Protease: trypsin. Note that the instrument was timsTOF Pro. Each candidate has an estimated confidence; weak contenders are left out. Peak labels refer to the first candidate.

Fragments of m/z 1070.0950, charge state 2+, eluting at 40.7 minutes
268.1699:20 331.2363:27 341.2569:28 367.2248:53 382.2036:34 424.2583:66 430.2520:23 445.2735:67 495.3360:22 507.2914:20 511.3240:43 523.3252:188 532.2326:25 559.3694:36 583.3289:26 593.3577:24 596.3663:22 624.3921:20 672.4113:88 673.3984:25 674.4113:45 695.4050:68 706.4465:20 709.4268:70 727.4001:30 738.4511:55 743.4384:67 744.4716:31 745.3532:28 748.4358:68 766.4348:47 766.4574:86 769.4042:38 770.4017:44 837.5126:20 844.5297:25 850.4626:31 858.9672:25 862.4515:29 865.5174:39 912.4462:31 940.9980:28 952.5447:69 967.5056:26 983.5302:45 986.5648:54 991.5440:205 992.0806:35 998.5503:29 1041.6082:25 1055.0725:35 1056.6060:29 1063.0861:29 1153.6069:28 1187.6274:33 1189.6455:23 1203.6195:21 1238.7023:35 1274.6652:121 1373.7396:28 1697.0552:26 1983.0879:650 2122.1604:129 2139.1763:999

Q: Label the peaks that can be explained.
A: 331.2363 y3, 424.2583 b5, 445.2735 y4, 523.3252 b6, 672.4113 y6, 695.4050 b8, 738.4511 a9, 743.4384 y7, 748.4358 b9-18, 766.4348 b9, 865.5174 b10, 952.5447 b11, 983.5302 y21-17(2+), 986.5648 y10, 1153.6069 b13, 1187.6274 y12, 1274.6652 y13, 1373.7396 y14, 1983.0879 y21, 2139.1763 prec

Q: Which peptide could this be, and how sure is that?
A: GVPGLVATAVSSNGSVANINAIK
Confidence in the match: near certain, 99%
Close rivals: -

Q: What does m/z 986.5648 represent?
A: It is y10 at m/z 986.5648: the last 10 residues (GSVANINAIK), charge 1+.

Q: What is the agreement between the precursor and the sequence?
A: m/z (calc) = 1070.0920; error = +2.8 ppm.

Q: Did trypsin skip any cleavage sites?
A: Zero missed sites.

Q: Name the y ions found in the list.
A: y3, y4, y6, y7, y10, y12, y13, y14 and y21.